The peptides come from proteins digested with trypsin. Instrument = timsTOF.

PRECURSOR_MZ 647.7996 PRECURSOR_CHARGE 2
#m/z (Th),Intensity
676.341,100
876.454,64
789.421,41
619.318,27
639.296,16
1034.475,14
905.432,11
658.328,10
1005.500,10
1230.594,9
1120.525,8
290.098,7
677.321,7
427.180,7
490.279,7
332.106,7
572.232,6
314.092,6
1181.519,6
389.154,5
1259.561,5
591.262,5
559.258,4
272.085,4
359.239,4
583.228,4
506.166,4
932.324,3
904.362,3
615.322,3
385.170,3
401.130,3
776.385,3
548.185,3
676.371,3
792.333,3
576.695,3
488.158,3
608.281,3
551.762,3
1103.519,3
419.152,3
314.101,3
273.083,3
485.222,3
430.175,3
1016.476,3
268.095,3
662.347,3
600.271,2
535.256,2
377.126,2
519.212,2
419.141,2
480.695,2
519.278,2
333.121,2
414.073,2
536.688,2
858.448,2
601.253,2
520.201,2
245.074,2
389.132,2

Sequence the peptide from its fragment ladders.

The precursor has m/z 647.7996 and charge 2+, which gives a neutral mass of 1293.585 Da.

y series, reading in from the C-terminus, initial value water plus a proton (19.018):
y(n) 359.239: +340.221 = a gap, left open
y(n) 490.279: +131.040 = M
y(n) 619.318: +129.039 = E
y(n) 676.341: +57.023 = G
y(n) 789.421: +113.080 = L/I
y(n) 876.454: +87.033 = S
y(n) 1005.500: +129.046 = E
y(n) 1120.525: +115.025 = D
Step from the last y ion to MH+: 174.07 = tentatively S + S

b ladder from the N-terminus, baseline proton = 1.007:
b(n) 290.098: +289.091 = a gap that could be C(+57.02) + E
b(n) 419.141: +129.043 = E
b(n) 506.166: +87.025 = S

These singly charged ions give only part of the sequence: (174.07 Da)DESLGEM(340.221 Da). I and L are not distinguished.

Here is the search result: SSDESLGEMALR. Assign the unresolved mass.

174.07 = SS (calculated 174.064)
340.221 = ALR (calculated 340.222)
Calculated mass 1293.587 Da; observed 1293.585 Da.

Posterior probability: 0.99
Peaks accounted for:
mz,ion
359.239,y3
490.279,y4
619.318,y5
676.341,y6
789.421,y7
876.454,y8
1005.500,y9
1120.525,y10
290.098,b3
419.141,b4
506.166,b5
658.328,y6-H2O
858.448,y8-H2O
551.762,y10-H2O(2+)
272.085,b3-H2O
401.130,b4-H2O
488.158,b5-H2O
601.253,b6-H2O
639.296,precursor-NH3(2+)
245.074,int. DE
332.106,int. SDE